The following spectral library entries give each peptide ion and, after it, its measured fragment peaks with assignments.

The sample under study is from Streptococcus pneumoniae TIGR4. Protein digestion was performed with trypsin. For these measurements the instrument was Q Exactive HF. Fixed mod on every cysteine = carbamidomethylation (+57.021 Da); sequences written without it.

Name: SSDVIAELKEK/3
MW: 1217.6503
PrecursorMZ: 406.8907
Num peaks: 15
86.0968 100 L/I immonium
102.0556 21 E immonium
129.0879 95
130.0857 25 y1-NH3
136.0768 22
153.2390 22
175.0704 24 b2
187.1084 59
251.6303 19
261.9832 22
276.1548 23 y2
290.1035 21 b3
374.1011 22
517.3332 21 y4
717.4164 33 y6
Reliability: 0.99

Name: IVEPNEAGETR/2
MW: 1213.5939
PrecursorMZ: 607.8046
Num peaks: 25
84.0811 6
86.0968 50 L/I immonium
175.1184 7 y1
178.0531 14
185.1646 100 a2
199.0692 6
212.1011 16 int. PN
213.1595 60 b2
216.0976 25
276.1657 24 y2
299.9323 13
323.1331 11 int. EPN-H2O
328.1110 6
341.1456 6 int. EPN
345.1390 26
437.2048 9 y8 2+
462.2336 29 y4
484.8612 6
533.2715 31 y5
662.3109 12 y6
758.3807 38
759.3546 22
776.3474 16 y7
873.4056 75 y8
1002.4647 14 y9
Reliability: 0.99

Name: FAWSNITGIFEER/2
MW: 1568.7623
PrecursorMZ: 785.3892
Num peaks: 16
110.8301 19
120.0813 48 F immonium
159.0916 100 W immonium
166.0876 21
175.1185 42 y1
191.1185 18 a2
304.1597 22 y2
676.7092 17
711.5338 20
750.3772 33 y6
767.1534 29
851.4310 88 y7
964.5028 21 y8
1078.5624 22 y9
1165.6207 40
1321.6992 22
Reliability: 0.99